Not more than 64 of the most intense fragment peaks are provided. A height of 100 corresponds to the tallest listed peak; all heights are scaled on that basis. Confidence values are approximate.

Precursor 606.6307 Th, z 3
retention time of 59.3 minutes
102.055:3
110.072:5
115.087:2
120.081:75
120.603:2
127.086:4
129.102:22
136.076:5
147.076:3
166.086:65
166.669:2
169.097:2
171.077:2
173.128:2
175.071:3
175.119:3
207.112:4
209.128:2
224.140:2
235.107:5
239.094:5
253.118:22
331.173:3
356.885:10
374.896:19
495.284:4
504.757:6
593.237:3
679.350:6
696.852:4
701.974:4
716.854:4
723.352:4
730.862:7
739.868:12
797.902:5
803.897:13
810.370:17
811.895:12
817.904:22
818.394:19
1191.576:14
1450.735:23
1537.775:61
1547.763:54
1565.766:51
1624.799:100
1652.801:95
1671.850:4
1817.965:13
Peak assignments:
- y1, 166.086
- y2, 253.118
- y10^2, 504.757
- b2, 175.071
- b3, 331.173
- b8, 810.370
- b12, 1191.576
- b15^2, 739.868
- b16, 1565.766
- b17, 1652.801
- y2-H2O, 235.107
- b15-H2O^2, 730.862
- b16-H2O, 1547.763
- b17-H2O^2, 817.904
- b17-NH3^2, 818.394
- a2, 147.076
- a16, 1537.775
- a17, 1624.799
- imm(F), 120.081
What it could be:
1. SSRSFTSGPGARISSSSF [90%]
Modified residues: none; Precursor mass error: -0.1 ppm; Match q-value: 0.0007; From protein: Keratin, type II cytoskeletal 8 (Krt8, P11679)

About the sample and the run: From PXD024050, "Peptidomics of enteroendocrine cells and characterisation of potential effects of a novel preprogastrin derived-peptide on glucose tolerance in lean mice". organism=Mus musculus. No protease was added before measurement. Instrument of acquisition: Q Exactive.